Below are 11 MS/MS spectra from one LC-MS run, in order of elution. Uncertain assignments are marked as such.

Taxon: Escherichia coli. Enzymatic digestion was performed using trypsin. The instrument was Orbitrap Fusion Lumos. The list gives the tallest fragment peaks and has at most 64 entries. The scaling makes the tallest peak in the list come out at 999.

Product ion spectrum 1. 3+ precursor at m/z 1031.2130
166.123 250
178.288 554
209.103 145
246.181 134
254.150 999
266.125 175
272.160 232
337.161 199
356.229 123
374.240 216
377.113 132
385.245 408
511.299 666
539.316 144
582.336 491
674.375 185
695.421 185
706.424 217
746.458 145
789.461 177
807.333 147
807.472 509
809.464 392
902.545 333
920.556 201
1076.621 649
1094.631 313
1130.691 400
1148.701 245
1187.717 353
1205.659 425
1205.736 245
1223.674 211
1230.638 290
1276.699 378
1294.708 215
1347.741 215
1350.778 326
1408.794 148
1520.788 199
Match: unidentified

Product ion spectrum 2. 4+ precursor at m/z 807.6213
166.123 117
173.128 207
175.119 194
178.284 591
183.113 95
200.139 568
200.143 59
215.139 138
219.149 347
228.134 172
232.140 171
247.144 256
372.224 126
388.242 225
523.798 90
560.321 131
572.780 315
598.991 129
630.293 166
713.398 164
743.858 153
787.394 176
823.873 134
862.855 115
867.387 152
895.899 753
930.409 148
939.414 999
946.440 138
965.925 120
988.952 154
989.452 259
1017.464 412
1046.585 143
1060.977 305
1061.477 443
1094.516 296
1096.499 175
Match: no peptide assigned

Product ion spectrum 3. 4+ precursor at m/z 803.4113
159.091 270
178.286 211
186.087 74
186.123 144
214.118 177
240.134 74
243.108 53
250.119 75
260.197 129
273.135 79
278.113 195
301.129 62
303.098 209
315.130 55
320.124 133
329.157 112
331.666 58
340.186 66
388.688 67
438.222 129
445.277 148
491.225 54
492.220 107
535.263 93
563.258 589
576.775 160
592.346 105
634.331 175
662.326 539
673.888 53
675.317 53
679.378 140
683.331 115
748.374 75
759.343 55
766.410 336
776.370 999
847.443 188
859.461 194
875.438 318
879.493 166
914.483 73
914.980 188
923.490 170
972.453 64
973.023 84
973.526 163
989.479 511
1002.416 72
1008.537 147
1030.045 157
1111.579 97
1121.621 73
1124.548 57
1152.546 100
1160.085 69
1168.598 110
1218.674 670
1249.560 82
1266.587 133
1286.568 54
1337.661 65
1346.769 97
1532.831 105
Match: RGDYAVNVNYNVQNAGEKPLEISSFGQLK (99%)
Marked peaks:
y2 260.197
y4 445.277
y5 592.346
y6 679.378
y7 766.410
y8 879.493
y9 1008.537
y10 1121.621
y11 1218.674
y12 1346.769
y12++ 673.888
y14 1532.831
y16++ 859.461
y17++ 923.490
y18++ 973.023
y19++ 1030.045
y20++ 1111.579
y21++ 1168.598
b3 329.157
b4 492.220
b5 563.258
b6 662.326
b6++ 331.666
b7 776.370
b7++ 388.688
b8 875.438
b8++ 438.222
b9 989.479
b10 1152.546
b10++ 576.775
b11 1266.587
b12++ 683.331
y17-H2O++ 914.483
y17-NH3++ 914.980
y21-NH3++ 1160.085
b7-NH3 759.343
b9-NH3 972.453
b11-NH3 1249.560
a5 535.263
a6 634.331
a7 748.374
a8 847.443
a10 1124.548
int NA 186.087
int VN-CO 186.123
int VN 214.118
int QN 243.108
int NY-CO 250.119
int NY 278.113
int PLE 340.186
int NVNY 491.225
y18++ isotope 973.526

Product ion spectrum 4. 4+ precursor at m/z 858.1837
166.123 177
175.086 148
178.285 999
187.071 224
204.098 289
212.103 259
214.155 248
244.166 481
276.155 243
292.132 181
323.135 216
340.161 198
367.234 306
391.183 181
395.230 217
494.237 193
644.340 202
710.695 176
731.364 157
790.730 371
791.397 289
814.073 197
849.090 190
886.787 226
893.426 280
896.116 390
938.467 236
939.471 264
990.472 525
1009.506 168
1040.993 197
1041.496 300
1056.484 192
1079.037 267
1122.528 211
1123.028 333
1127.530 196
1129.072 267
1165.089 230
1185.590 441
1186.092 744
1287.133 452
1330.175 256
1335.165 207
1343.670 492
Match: unknown

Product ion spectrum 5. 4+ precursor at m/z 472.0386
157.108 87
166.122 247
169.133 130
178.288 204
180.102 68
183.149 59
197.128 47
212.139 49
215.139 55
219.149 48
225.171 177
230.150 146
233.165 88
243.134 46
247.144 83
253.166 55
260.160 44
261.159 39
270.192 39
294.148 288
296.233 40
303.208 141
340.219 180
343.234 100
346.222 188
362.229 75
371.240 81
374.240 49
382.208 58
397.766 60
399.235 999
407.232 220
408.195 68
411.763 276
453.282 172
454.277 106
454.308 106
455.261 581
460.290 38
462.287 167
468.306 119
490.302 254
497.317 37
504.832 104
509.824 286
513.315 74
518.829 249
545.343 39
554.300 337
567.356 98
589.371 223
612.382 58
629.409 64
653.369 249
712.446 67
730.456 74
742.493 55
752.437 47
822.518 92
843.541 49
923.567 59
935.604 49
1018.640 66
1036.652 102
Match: ELIAQGPQIVLVKHLAR (60%); alternatively other (40%)
Marked peaks:
y6++ 362.229
y8 935.604
y8++ 468.306
b2 243.134
y1-H2O 157.108
a2 215.139

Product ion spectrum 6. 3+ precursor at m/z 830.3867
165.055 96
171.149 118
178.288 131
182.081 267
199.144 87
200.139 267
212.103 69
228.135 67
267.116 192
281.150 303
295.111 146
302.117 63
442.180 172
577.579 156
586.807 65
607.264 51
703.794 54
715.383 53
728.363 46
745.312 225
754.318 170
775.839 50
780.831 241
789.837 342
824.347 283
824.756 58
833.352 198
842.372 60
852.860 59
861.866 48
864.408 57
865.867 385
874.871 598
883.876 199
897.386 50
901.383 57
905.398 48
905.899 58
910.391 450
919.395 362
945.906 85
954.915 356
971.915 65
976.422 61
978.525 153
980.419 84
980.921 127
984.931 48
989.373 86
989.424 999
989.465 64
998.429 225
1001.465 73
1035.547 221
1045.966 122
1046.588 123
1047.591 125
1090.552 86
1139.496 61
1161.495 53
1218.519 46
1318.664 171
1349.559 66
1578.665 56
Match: no peptide assigned

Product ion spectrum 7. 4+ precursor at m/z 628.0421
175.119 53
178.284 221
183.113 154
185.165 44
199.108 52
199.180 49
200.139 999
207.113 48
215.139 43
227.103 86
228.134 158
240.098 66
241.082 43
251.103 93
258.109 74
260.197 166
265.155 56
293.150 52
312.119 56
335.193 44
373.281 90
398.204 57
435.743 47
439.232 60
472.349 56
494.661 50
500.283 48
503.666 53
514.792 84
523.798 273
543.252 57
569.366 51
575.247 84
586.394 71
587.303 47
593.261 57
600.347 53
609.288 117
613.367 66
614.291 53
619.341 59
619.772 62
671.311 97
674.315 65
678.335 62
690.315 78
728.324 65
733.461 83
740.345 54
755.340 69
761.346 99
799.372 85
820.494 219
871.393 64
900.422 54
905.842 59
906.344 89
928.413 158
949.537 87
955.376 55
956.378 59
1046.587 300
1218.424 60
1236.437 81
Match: no reliable match

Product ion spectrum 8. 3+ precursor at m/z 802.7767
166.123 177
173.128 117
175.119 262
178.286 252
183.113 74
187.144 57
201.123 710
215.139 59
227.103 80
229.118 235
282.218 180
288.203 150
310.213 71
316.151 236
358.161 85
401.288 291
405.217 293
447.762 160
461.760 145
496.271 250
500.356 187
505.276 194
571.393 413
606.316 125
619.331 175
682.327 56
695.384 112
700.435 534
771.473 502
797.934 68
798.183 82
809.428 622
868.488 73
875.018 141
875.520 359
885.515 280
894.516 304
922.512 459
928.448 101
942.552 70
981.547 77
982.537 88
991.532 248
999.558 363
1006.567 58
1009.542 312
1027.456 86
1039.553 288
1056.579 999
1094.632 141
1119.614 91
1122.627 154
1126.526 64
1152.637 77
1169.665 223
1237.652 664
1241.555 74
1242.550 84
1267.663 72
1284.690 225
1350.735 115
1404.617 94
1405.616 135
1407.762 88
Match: REEAPRLFTHINLHFIVTGR (50%); alternatively other (50%)
Marked peaks:
y1 175.119
y8 942.552
y9 1056.579
y10 1169.665
y12 1407.762
b10 1237.652
b10++ 619.331
b11 1350.735
y9-NH3 1039.553
y10-NH3 1152.637
y12-H2O++ 695.384

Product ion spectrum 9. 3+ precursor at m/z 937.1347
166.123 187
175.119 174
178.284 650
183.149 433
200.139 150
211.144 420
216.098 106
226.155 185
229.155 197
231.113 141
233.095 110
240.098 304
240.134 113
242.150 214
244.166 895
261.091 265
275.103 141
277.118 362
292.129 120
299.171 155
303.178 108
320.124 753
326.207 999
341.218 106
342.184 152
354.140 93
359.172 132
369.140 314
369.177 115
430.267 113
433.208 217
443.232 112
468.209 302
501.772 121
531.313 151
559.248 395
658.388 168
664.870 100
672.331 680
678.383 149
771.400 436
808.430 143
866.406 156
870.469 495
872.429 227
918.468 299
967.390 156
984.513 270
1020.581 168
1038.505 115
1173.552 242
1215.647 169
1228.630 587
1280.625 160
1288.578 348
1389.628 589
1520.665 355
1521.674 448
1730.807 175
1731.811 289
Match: no reliable match

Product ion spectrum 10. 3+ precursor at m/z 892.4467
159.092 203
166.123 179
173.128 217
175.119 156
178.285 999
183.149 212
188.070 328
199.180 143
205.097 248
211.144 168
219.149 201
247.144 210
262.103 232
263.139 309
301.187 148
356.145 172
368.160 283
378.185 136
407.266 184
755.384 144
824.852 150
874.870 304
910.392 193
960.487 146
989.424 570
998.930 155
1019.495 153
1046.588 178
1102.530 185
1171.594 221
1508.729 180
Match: unassigned

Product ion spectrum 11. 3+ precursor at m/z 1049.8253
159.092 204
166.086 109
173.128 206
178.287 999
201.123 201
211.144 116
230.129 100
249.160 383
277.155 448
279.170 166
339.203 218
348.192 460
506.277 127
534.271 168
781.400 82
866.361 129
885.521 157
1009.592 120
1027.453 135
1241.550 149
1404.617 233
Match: IYM[Oxidation]DEYVYSARHNAFFPVDM[Oxidation]IDKYK (30%); alternatively other (70%)
Marked peaks:
b2 277.155
b20++ 1241.550
a2 249.160